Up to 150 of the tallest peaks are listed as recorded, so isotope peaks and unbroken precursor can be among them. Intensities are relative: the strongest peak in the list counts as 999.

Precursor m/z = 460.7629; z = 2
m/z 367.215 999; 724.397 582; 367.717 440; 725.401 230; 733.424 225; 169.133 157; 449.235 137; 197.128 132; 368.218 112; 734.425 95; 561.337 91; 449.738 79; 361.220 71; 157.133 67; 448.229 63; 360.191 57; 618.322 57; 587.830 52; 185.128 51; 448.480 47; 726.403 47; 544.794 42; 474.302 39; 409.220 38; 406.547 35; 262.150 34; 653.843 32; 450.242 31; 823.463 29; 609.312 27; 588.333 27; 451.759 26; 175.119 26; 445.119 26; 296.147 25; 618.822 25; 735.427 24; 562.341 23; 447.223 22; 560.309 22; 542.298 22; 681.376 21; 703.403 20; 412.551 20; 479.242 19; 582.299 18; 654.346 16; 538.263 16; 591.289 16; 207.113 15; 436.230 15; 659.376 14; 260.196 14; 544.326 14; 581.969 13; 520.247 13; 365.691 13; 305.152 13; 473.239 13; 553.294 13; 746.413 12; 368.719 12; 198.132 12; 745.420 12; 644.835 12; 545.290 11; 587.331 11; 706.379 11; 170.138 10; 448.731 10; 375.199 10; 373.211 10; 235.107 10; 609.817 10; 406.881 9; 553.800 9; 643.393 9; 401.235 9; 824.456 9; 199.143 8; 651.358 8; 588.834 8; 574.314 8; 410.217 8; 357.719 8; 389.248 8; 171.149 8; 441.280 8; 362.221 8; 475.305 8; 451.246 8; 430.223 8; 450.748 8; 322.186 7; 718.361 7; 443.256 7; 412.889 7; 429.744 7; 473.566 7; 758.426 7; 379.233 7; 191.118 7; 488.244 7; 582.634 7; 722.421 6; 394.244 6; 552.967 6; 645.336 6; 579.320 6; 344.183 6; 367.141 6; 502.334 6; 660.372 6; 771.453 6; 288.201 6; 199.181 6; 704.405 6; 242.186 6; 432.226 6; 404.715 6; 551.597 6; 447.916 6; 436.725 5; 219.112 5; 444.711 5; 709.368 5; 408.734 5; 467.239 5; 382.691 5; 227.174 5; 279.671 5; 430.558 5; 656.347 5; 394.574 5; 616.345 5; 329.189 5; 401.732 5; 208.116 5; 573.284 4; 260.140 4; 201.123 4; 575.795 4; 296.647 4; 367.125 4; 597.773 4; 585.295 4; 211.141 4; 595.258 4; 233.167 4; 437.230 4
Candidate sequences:
1) PVYSLVSR, confident, 99%
Modifications: none
Formula: C42H69N11O12
Precursor mass error: -1.6 ppm
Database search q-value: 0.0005
Ion assignments:
169.133,a2
170.138,a2 M+1
175.119,y1
197.128,b2
198.132,b2 M+1
262.150,y2
360.191,b3
361.220,y3
362.221,y3 M+1
447.223,b4
451.759,precursor-H2O++
474.302,y4
475.305,y4 M+1
542.298,b5-H2O
560.309,b5
561.337,y5
562.341,y5 M+1
659.376,b6
706.379,y6-H2O
724.397,y6
725.401,y6 M+1
726.403,y6 M+2
746.413,b7
823.463,y7

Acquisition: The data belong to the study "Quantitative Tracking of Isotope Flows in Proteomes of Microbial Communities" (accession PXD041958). Sample conditions: organism: acid mine drainage microbial community; material: biofilm; time: time point 0; setting: laboratory bioreactor, 40 °C, aerobic. Cleavage enzyme: trypsin. The measurements used LTQ Orbitrap Velos as the mass spectrometer and CID for fragmentation.